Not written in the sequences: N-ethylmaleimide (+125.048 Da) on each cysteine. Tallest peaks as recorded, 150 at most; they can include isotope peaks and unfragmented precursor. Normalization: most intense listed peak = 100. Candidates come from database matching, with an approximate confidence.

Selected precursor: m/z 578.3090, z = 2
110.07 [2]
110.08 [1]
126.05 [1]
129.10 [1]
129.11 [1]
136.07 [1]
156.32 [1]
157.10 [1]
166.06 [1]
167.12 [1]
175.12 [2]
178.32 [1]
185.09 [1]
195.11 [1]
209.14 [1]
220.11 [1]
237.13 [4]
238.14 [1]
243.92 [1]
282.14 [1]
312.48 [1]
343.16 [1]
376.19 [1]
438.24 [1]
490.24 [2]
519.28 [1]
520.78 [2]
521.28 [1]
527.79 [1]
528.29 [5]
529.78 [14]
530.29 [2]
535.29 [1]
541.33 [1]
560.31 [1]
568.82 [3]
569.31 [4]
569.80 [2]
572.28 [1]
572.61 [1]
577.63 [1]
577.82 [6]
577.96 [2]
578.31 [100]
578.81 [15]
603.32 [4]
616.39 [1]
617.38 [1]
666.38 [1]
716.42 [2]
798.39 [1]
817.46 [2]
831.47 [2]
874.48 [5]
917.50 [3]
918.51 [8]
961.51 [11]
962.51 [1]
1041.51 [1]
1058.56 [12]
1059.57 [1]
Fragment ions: PS-CO internal 157.10 | a2 167.12 | y1 175.12 | PS internal 185.09 | b2 195.11 | b3 282.14 | PSGT internal 343.16 | y4 490.24 | y10-H2O²⁺ 520.78 | y10-H2O²⁺ iso1 521.28 | y10²⁺ 529.78 | y10²⁺ iso1 530.29 | b6-H2O 535.29 | prec-H2O²⁺ 569.31 | prec-NH3²⁺ 569.80 | prec²⁺ 578.31 | prec²⁺ iso1 578.81 | y5 603.32 | b7 666.38 | y7 817.46 | y8 874.48 | y9 961.51 | y9 iso1 962.51 | y10 1058.56 | y10 iso1 1059.57
Proposed peptide: PPSGTLINSNR
Reliability: 99%
Other candidates: n/a
Intensity explained: 76%

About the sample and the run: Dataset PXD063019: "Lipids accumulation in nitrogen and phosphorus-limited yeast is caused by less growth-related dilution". The study's record names Yarrowia lipolytica and Rhodotorula toruloides. Sample details: strain: IFO0880; material: cells; method: label-free data-dependent acquisition, Orbitrap Fusion Lumos. enzyme=trypsin. These are HCD spectra.